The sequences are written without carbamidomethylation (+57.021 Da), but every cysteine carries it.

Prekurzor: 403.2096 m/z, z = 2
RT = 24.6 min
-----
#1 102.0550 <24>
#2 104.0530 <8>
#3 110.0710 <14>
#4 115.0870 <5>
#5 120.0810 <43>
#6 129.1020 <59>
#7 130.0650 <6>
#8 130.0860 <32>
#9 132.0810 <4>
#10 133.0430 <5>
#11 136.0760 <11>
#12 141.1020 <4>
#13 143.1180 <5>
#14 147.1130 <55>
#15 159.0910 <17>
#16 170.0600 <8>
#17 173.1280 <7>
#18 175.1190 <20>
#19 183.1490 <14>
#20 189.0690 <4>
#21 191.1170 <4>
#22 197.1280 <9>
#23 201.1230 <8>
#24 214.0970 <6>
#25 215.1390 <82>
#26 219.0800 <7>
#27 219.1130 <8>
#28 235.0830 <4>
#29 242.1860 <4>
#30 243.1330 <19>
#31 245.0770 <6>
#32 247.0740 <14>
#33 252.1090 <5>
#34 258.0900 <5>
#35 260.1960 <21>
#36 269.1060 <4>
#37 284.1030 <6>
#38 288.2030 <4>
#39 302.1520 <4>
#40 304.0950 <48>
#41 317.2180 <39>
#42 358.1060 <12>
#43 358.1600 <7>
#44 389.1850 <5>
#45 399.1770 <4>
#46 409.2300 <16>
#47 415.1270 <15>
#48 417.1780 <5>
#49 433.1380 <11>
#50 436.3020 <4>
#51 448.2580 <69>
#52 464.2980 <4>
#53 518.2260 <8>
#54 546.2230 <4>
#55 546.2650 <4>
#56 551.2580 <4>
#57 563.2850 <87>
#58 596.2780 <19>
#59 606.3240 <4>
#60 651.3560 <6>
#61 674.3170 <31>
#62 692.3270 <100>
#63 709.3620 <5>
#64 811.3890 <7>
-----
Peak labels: 102.0550 is immonium E; 104.0530 is immonium M; 129.1020 is y(1)-H2O; 130.0860 is y(1)-NH3; 147.1130 is y(1); 189.0690 is internal MG; 215.1390 is a(2); 219.0800 is internal DM-CO; 242.1860 is y(2)-H2O; 243.1330 is b(2); 245.0770 is internal ED; 247.0740 is internal DM; 260.1960 is y(2); 302.1520 is internal MGL; 304.0950 is internal DMG; 317.2180 is y(3); 358.1600 is b(3); 417.1780 is internal DMGL; 433.1380 is internal EDMG; 448.2580 is y(4); 518.2260 is a(5); 546.2230 is b(5); 563.2850 is y(5); 674.3170 is y(6)-H2O; 692.3270 is y(6)
Match: LEDMGLK [confident, 99%]
Elemental formula: C34H60N8O12S
Calculated monoisotopic mass: 804.4051 Da
Bond coverage: 6 of 6
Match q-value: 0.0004
Protein match: Alpha-2-macroglobulin (A2M, P01023)
Protein positions: 670-676
Protein's organism: Homo sapiens
Precursor neutral mass: 804.405 Da
Peptide ends: one end was not made by the enzyme

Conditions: The study covers Homo sapiens and Mycobacterium tuberculosis H37Rv. Sample conditions: material: exhaled breath condensate; extract: total protein, trypsin digest. Proteins were digested with trypsin. The spectra were recorded on Q Exactive HF-X.